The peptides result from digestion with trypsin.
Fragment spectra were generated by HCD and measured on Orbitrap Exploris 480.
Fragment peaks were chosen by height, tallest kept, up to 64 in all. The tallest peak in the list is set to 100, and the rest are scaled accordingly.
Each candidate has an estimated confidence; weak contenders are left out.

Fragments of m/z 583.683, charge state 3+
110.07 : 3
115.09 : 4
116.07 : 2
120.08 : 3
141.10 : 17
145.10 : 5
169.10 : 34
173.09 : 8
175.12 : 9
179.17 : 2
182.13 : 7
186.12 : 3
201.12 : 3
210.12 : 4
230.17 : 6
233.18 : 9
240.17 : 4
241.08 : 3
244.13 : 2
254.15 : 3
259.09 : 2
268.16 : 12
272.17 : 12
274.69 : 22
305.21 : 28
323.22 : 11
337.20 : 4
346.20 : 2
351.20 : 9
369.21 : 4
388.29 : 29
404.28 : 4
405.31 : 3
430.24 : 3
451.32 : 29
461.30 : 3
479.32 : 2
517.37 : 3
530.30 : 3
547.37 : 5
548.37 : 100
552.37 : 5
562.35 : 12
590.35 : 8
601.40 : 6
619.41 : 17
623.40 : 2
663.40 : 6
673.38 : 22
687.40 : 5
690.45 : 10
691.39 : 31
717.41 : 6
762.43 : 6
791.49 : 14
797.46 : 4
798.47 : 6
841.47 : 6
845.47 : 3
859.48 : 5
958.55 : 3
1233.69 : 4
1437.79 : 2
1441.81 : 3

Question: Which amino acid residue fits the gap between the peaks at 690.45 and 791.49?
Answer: Taking the difference yields 101.04, in agreement with threonine (T), residue mass 101.05.

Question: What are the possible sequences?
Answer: EEK[+304.2071]PAVTAAPK[+304.2071]
Estimated probability: 99%

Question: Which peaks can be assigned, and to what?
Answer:
ion	m/z
y2	548.37
int(PA)	169.10
b3	691.39
y1	451.32
whole tag	305.21
b3-H2O	673.38
y2++	274.69
y3	619.41
int(PA-CO)	141.10
y5	791.49
int(PAV)	268.16
int(EK[+304.2071])	562.35
y4	690.45
int(TA)	173.09
y3-H2O	601.40
b5-H2O	841.47
a3	663.40
int(TA-CO)	145.10
b5	859.48
int(PAVT)	369.21
b3-H2O++	337.20
int(VT)	201.12
b5++	430.24
b6	958.55
b2-H2O	241.08
b7++	530.30
b2	259.09
b3++	346.20
int(TAA)	244.13

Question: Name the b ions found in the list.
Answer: b2, b3, b5, b6 and b7.

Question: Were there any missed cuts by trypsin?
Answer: There are none.

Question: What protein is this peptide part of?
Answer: Alpha-crystallin B chain (CRYAB, P02511), residues 164 to 174.